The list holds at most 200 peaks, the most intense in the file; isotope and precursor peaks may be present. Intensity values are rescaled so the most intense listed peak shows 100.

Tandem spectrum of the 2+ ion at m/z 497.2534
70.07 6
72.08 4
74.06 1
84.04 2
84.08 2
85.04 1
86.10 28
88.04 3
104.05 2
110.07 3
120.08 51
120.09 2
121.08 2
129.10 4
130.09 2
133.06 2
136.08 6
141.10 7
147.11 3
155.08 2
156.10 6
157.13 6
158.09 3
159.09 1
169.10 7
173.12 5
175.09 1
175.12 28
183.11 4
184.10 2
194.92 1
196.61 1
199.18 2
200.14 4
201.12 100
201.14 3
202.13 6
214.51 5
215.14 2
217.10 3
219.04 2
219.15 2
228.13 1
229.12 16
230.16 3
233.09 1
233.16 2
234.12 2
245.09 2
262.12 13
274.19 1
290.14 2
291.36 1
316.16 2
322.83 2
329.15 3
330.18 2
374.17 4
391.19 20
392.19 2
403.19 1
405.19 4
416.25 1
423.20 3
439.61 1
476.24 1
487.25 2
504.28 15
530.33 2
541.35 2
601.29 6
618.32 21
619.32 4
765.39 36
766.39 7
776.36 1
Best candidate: DIFNITDR
Probability correct: 0.99
Molecular formula: C43H68N12O15
Precursor mass error: -0.5 ppm
Matched intensity: 74%
Cleavages seen: 6 of 7
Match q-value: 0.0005
Residues the ladder does not order: D1-I2
Fragment ions: 74.06 = immonium T | 86.10 = immonium L/I | 88.04 = a1 | 120.08 = immonium F | 121.08 = immonium F 13C | 158.09 = y1-NH3 | 175.12 = y1 | 200.14 = NI-CO internal | 201.12 = a2 | 202.13 = a2 13C | 215.14 = IT internal | 228.13 = NI internal | 229.12 = b2 | 234.12 = FN-CO internal | 262.12 = FN internal | 290.14 = y2 | 374.17 = y3-NH3 | 391.19 = y3 | 392.19 = y3 13C | 487.25 = y4-NH3 | 504.28 = y4 | 601.29 = y5-NH3 | 618.32 = y5 | 619.32 = y5 13C | 765.39 = y6 | 766.39 = y6 13C

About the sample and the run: Organisms in this study: Bos taurus and Mus musculus. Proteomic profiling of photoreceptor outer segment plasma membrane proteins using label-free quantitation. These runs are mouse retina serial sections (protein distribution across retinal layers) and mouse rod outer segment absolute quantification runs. Sample conditions: material: retina serial section; section number: 3. Proteolysis was carried out with trypsin. Spectra were recorded on Q Exactive HF using HCD fragmentation.